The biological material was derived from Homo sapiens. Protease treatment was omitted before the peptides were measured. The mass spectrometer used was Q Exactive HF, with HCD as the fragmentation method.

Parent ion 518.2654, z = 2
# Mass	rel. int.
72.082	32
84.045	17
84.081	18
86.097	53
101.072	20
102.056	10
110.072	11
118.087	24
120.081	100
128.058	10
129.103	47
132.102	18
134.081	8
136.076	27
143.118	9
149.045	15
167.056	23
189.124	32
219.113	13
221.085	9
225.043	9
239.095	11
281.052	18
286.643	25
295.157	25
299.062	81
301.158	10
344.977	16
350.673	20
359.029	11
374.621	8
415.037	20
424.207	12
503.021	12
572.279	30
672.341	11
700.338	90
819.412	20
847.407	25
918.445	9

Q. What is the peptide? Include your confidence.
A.
1) RETGQQFAV (99%)

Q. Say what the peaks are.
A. 118.087 y(1); 189.124 y(2); 572.279 b(5); 286.643 b(5)++; 700.338 b(6); 350.673 b(6)++; 847.407 b(7); 424.207 b(7)++; 918.445 b(8); 672.341 a(6); 819.412 a(7); 219.113 internal FA; 72.082 imm(V); 84.045 imm(E-H2O); 101.072 imm(Q); 102.056 imm(E); 120.081 imm(F)

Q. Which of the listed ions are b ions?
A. b5, b6, b7 and b8.

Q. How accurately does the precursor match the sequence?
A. Calculated m/z: 518.2645; error: +1.7 ppm.

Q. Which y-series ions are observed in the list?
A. y1 and y2.